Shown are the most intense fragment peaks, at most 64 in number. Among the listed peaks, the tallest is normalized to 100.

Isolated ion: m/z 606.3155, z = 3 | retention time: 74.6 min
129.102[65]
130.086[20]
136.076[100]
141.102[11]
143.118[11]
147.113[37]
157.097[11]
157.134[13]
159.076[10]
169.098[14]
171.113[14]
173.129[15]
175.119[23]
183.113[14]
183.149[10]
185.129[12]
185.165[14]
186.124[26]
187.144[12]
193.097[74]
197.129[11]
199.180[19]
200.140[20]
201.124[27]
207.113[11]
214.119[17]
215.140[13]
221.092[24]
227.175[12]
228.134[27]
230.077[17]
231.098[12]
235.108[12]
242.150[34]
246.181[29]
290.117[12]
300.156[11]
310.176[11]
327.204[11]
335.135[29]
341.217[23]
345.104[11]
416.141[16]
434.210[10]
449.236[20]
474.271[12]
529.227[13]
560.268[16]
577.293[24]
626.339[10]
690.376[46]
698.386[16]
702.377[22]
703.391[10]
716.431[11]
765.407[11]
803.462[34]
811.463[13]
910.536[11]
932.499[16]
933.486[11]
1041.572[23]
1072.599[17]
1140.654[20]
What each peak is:
129.102,y1-H2O
690.376,y6
147.113,y1
803.462,y7
577.293,y5
449.236,y4
130.086,y1-NH3
230.077,b2
416.141,b4
560.268,y5-NH3
932.499,y8
529.227,b5
345.104,b3
300.156,DAI internal
Suggested sequence: NDDAILAATELLQNTSK
P(correct): 99%
Molecular formula: C76H129N21O30; Calculated monoisotopic mass: 1815.9214 Da; Precursor mass error: +1.8 ppm

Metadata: The sample was taken from Maribacter sp. MAR_2009_72. Experimental condition: strain: MAR_2009_72 (DSM 29384); material: cells; medium: HaHa_100V with 0.3 g/L casamino acids; treatment: galactose; dose: 2 g/L; time: harvest at OD600 0.25. Proteins were subjected to digestion with trypsin. Fragmentation: HCD; instrument: Q Exactive HF.